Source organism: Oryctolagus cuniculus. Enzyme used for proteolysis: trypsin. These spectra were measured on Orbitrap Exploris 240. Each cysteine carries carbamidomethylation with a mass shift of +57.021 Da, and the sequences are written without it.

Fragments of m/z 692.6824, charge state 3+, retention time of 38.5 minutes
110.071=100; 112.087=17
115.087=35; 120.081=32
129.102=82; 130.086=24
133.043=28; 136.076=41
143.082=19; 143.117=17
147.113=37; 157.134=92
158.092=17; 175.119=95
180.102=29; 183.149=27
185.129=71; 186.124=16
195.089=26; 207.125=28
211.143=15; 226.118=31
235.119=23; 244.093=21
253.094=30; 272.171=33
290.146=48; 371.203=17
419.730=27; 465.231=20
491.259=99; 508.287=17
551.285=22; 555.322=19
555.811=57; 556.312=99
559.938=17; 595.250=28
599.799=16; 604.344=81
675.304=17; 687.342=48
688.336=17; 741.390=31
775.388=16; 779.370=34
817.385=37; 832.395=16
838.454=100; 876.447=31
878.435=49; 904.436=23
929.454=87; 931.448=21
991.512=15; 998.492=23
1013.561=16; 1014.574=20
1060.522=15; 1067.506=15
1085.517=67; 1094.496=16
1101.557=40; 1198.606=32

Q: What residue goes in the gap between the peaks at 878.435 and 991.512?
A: Gap of 113.077 observed, consistent with residue mass 113.084 for leucine or isoleucine (L/I).

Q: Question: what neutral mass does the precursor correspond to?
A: From (m/z − 1.00728) × 3 we get 2075.025 Da.

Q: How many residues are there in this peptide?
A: 19 residues long.

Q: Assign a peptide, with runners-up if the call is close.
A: ALVDHENVISCPHLGASTR
Conf.: near certain

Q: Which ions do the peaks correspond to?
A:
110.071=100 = imm. H; 112.087=17 = imm. R-NH3
115.087=35 = unknown; 120.081=32 = unknown
129.102=82 = unknown; 130.086=24 = unknown
133.043=28 = imm. C(cam); 136.076=41 = unknown
143.082=19 = unknown; 143.117=17 = unknown
147.113=37 = unknown; 157.134=92 = a2
158.092=17 = y1-NH3; 175.119=95 = y1
180.102=29 = unknown; 183.149=27 = unknown
185.129=71 = b2; 186.124=16 = unknown
195.089=26 = unknown; 207.125=28 = int(PH-CO)
211.143=15 = unknown; 226.118=31 = unknown
235.119=23 = int(PH); 244.093=21 = int(EN)
253.094=30 = int(DH); 272.171=33 = unknown
290.146=48 = unknown; 371.203=17 = y7^2+
419.730=27 = y8^2+; 465.231=20 = unknown
491.259=99 = y5; 508.287=17 = unknown
551.285=22 = unknown; 555.322=19 = unknown
555.811=57 = unknown; 556.312=99 = unknown
559.938=17 = unknown; 595.250=28 = unknown
599.799=16 = y11^2+; 604.344=81 = y6
675.304=17 = unknown; 687.342=48 = unknown
688.336=17 = unknown; 741.390=31 = y7
775.388=16 = unknown; 779.370=34 = b7
817.385=37 = unknown; 832.395=16 = unknown
838.454=100 = y8; 876.447=31 = unknown
878.435=49 = b8; 904.436=23 = unknown
929.454=87 = unknown; 931.448=21 = unknown
991.512=15 = b9; 998.492=23 = y9
1013.561=16 = unknown; 1014.574=20 = unknown
1060.522=15 = b10-H2O; 1067.506=15 = y10-H2O
1085.517=67 = y10; 1094.496=16 = unknown
1101.557=40 = unknown; 1198.606=32 = y11

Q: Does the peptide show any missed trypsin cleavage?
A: Zero.

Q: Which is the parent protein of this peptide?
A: D-3-phosphoglycerate dehydrogenase (PHGDH, G1SPL1), residues 311 to 329.

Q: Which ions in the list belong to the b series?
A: b2, b7, b8 and b9.